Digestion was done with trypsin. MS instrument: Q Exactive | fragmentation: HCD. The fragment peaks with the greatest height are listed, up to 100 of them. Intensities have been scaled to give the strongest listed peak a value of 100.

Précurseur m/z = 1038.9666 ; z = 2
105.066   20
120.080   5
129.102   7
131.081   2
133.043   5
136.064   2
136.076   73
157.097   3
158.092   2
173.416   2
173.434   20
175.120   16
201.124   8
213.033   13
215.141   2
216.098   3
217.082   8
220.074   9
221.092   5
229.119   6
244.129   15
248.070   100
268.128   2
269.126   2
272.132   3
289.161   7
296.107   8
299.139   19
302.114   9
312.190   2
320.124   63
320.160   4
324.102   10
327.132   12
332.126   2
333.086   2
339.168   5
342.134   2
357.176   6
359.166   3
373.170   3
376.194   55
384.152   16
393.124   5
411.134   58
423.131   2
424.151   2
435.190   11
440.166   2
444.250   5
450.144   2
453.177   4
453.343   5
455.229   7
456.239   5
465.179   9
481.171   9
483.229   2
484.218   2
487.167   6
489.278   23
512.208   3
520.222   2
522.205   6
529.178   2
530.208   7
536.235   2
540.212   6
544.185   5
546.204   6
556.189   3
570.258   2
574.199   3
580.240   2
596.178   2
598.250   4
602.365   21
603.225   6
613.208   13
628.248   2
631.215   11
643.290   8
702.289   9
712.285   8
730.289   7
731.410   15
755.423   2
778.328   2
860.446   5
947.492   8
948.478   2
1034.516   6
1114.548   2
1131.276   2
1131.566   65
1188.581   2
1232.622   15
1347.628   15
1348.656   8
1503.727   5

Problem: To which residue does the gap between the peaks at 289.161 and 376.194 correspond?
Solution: The residue matching the gap of 87.033 is serine (S), residue mass 87.032.

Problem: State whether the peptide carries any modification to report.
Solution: Yes. To report: carbamidomethylation on C2.

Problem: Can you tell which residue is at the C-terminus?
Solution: Arginine, R.

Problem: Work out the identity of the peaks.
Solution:
129.102: internal GV-28
133.043: imm. C(cam)
136.076: imm. Y
157.097: internal GV
158.092: y1-17
175.120: y1
201.124: internal IS
217.082: internal DT
220.074: a2
221.092: internal YG
248.070: b2
272.132: y2-17
289.161: y2
296.107: internal C[Carbamidomethyl]Y-28
299.139: internal YY-28
320.160: internal YGV
324.102: internal C[Carbamidomethyl]Y
327.132: internal YY
359.166: y3-17
373.170: internal GVDT
376.194: y3
393.124: b3-18
411.134: b3
435.190: internal YGVD
487.167: internal C[Carbamidomethyl]YY
489.278: y4
530.208: internal PSSEE
544.185: internal C[Carbamidomethyl]YYG
546.204: a4
556.189: b4-18
574.199: b4
602.365: y5
603.225: a5
613.208: b5-18
631.215: b5
643.290: internal PSSEEL
702.289: a6
712.285: b6-18
730.289: b6
731.410: y6
860.446: y7
947.492: y8
1034.516: y9
1114.548: y10-17
1131.566: y10
1232.622: y11
1347.628: y12
1503.727: y14

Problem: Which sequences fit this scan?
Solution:
1. SC[Carbamidomethyl]YYGVDTPSSEELISNR [near certain, 99%]

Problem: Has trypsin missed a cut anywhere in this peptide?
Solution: No missed cleavages.